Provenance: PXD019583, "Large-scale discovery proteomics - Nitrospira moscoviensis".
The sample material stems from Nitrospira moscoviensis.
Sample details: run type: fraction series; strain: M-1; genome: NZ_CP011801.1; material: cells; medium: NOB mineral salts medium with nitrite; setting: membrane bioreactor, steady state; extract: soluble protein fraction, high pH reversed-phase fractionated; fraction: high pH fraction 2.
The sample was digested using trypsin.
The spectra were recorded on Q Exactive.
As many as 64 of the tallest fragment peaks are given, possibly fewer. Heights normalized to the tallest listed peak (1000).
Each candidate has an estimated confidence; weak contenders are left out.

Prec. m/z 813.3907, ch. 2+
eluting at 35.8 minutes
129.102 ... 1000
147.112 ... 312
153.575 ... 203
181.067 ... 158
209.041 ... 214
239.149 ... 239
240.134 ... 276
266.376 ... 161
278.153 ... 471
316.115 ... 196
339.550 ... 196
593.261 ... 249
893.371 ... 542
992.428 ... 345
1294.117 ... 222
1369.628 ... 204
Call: KQYTLVGQDEADMK
Match probability: 90%
Runners-up: n/a
Modified residues: none | Share of listed intensity explained: 77% | Backbone bonds with an ion: 6 of 13 | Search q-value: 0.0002 | From protein: Transcription elongation factor GreA (greA, A0A0K2GFI0) | Organism: Nitrospira moscoviensis | Neutral mass: 1624.767 Da
Ions assigned: 147.11 (y(1)), 278.15 (y(2)), 593.26 (y(5)), 893.37 (y(8)), 992.43 (y(9)), 1369.63 (y(12)), 129.10 (y(1)-H2O), 239.15 (b(2)-H2O), 240.13 (b(2)-NH3), 316.12 (int DEA)